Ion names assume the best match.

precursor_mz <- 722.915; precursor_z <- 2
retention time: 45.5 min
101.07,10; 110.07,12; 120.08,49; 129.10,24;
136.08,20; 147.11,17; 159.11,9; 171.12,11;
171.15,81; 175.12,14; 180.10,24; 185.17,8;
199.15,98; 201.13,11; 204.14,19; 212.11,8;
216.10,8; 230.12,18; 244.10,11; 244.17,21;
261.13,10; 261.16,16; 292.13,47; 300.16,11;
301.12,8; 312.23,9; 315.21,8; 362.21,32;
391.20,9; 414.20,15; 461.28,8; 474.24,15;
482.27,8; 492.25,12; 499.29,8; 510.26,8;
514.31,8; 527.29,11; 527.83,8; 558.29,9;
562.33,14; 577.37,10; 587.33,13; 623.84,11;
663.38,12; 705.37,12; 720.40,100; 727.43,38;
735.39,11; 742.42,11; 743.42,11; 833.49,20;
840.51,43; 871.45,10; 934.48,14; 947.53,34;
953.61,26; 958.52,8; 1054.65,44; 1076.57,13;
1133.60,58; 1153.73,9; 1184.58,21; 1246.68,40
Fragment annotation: 147.11 [y1 +K], 204.14 [y2 +G], 261.16 [y3 +G], 362.21 [y4 +T], 461.28 [y5 +V], 562.33 [y6 +T], 663.38 [y7 +T], 720.40 [y8 +G], 833.49 [y9 +I], 947.53 [y10 +N], 1076.57 [y11 +E], 1133.60 [y12 +G], 1246.68 [y13 +L], 623.84 [y13++], 199.15 [b2 +VV], 312.23 [b3 +L], 129.10 [y1-H2O], 558.29 [y12-H2O++], 171.15 [a2], 171.12 [int. LG], 201.13 [int. TV], 216.10 [int. TGG], 244.10 [int. EN], 300.16 [int. LGE], 301.12 [int. GEN], 414.20 [int. LGEN]
Top hit: VVLGENIGTTVTGGK (0.99)
Modified residues: none
Theoretical neutral mass: 1443.7933 Da
Organism: Leuconostoc gasicomitatum
Residues the ladder does not order: none
Probably mixed in: SGFVTIIGRPNVGK, 2+, precursor 722.93. Ions: 292.13 [b3], 391.20 [b4], 492.25 [b5], 514.31 [y5], 727.43 [y7], 840.51 [y8], 953.61 [y9], 1054.65 [y10]

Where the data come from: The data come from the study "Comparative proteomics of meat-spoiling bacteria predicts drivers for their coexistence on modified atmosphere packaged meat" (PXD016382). Cleaved with trypsin. Note that the data were acquired on Q Exactive HF-X with HCD fragmentation.